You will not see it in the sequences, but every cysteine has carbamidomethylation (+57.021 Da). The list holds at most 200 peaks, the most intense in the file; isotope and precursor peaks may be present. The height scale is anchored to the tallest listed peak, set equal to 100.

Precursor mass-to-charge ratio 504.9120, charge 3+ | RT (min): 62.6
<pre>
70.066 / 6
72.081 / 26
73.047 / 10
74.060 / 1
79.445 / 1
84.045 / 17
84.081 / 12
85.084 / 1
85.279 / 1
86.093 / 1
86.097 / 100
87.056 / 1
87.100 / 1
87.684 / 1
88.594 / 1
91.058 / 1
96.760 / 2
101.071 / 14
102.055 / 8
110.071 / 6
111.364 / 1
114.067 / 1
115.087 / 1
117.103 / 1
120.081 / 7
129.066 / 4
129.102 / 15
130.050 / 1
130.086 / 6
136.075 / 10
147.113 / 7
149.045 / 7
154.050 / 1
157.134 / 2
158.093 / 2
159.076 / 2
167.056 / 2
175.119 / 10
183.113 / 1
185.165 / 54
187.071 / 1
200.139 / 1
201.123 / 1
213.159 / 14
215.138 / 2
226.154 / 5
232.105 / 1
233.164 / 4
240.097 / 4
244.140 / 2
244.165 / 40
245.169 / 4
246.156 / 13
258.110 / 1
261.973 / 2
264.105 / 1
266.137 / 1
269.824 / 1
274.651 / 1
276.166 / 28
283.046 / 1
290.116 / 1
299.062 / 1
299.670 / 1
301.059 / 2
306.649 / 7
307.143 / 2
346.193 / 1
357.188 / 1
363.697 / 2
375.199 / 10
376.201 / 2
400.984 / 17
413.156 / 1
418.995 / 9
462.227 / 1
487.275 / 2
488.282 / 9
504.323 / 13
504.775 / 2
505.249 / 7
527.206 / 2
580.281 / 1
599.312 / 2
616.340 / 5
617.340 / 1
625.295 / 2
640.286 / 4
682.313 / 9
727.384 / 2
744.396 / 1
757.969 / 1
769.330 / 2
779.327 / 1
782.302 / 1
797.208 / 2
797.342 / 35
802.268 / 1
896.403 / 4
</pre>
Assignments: imm. L/I at 86.097; imm. E-H2O at 84.045; imm. Q at 101.071; y2 at 246.156; y1 at 175.119; y3 at 375.199; y4 at 488.282; imm. E at 102.055; imm. H at 110.071; y5 at 616.340; b5 at 640.286; y1-NH3 at 158.093; b6 at 769.330; y6-H2O++ at 363.697; b4 at 527.206; y3 M+1 at 376.201; y5-NH3 at 599.312; y5 M+1 at 617.340; y5-H2O++ at 299.670; y6 at 744.396; imm. L/I M+1 at 87.100; b4++ at 264.105; imm. N at 87.056; b3 at 413.156; y3-H2O at 357.188
Proposed sequence: M[Oxidation]QHNLEQQIEAR
Chance of being right: 99%
Modified residues: oxidation on M1
Chemical formula: C61H101N21O22S
Theoretical neutral mass: 1511.7151 Da
Precursor mass error: -0.6 ppm
Explained intensity: 34%
Bond coverage: 9 of 11
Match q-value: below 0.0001
Neutral mass: 1511.714 Da
Stretches of unproven order: M1-H3

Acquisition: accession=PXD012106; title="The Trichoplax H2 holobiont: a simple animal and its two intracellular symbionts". Organism: Trichoplax sp. H2. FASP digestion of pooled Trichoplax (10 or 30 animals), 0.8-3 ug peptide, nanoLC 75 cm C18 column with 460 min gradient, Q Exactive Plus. Conditions of this sample: material: whole animals. Protein cleavage by trypsin. Fragmentation: HCD.